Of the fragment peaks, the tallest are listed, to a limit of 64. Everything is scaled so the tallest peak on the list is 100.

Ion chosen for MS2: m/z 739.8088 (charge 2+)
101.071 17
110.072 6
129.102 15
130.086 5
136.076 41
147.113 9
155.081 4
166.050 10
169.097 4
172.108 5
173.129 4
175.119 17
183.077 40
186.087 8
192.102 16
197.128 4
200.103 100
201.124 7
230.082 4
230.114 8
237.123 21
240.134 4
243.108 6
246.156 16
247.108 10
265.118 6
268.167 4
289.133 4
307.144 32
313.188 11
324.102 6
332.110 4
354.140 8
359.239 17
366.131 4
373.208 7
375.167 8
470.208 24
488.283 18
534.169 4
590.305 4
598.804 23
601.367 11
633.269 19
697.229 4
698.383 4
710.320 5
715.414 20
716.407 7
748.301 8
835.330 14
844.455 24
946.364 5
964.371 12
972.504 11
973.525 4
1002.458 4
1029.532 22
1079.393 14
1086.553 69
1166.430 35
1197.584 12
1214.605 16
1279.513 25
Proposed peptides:
* AQLSDESDYYC[Carbamidomethyl]K (confidence 0.99)
Chemical formula: C62H91N15O25S | Mass error: -0.1 ppm | Intensity explained: 51% | From protein: Basement membrane-specific heparan sulfate proteoglycan core protein (DPMN_129146, A0A9D4H579)
Peaks accounted for:
101.071 17 Imm-Q
110.072 6 none
129.102 15 y_1-H2O
130.086 5 y_1-NH3
136.076 41 Imm-Y
147.113 9 y_1
155.081 4 none
166.050 10 none
169.097 4 none
172.108 5 a_2
173.129 4 int. LS-CO
175.119 17 none
183.077 40 b_2-NH3
186.087 8 none
192.102 16 none
197.128 4 none
200.103 100 b_2
201.124 7 int. LS
230.082 4 none
230.114 8 none
237.123 21 none
240.134 4 none
243.108 6 none
246.156 16 none
247.108 10 none
265.118 6 none
268.167 4 none
289.133 4 y_2-H2O
307.144 32 y_2
313.188 11 b_3
324.102 6 int. YC[Carbamidomethyl]
332.110 4 int. SDE
354.140 8 none
359.239 17 none
366.131 4 int. SDY
373.208 7 none
375.167 8 none
470.208 24 y_3
488.283 18 none
534.169 4 none
590.305 4 none
598.804 23 none
601.367 11 none
633.269 19 y_4
697.229 4 none
698.383 4 none
710.320 5 none
715.414 20 none
716.407 7 none
748.301 8 y_5
835.330 14 y_6
844.455 24 none
946.364 5 y_7-H2O
964.371 12 y_7
972.504 11 none
973.525 4 none
1002.458 4 none
1029.532 22 none
1079.393 14 y_8
1086.553 69 none
1166.430 35 y_9
1197.584 12 none
1214.605 16 none
1279.513 25 y_10

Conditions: Sample from Dreissena rostriformis bugensis. Recorded for this sample: material: digestive gland. The proteins underwent trypsin digestion. The instrument used was Q Exactive HF-X.